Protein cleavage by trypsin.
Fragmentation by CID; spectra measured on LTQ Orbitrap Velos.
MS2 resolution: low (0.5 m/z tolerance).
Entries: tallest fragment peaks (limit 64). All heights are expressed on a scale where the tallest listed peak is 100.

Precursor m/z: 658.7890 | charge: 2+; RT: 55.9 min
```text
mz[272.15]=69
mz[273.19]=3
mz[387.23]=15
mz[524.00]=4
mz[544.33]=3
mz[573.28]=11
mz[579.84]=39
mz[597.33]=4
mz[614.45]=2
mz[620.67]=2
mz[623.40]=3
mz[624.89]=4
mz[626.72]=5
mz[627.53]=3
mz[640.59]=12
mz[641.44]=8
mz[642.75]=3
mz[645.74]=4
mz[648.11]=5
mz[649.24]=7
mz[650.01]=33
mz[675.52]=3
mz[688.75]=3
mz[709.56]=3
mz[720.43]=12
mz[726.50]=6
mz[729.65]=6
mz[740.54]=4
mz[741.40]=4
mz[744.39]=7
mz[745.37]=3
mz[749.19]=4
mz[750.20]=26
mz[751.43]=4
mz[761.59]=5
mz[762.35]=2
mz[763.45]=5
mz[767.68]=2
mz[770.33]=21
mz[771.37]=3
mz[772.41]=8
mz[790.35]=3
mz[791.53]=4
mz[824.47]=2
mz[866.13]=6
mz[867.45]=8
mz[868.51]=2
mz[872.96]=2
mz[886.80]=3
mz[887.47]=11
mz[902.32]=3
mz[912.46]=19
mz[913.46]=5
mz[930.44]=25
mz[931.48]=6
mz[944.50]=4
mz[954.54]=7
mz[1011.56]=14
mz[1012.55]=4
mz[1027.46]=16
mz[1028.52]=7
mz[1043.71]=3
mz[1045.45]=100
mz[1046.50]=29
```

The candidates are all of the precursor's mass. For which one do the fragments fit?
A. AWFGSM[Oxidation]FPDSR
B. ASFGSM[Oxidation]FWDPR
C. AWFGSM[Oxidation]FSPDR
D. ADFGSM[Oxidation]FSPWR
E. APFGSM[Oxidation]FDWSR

Best fit: B

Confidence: 0.99
Marked peaks: b9 (1045.45) | y2 (272.15) | y9^2 (579.84) | parent-18^2 (650.01) | b9+i (1046.50) | b8 (930.44) | b8-18 (912.46) | b9-18 (1027.46) | y3 (387.23) | y8 (1011.56) | y5 (720.43) | y4 (573.28) | y6 (867.45) | b7 (744.39) | y7 (954.54) | b9-18+i (1028.52) | b8+i (931.48) | b8-18+i (913.46) | b6 (597.33) | y8+i (1012.55) | b7+i (745.37) | y6+i (868.51)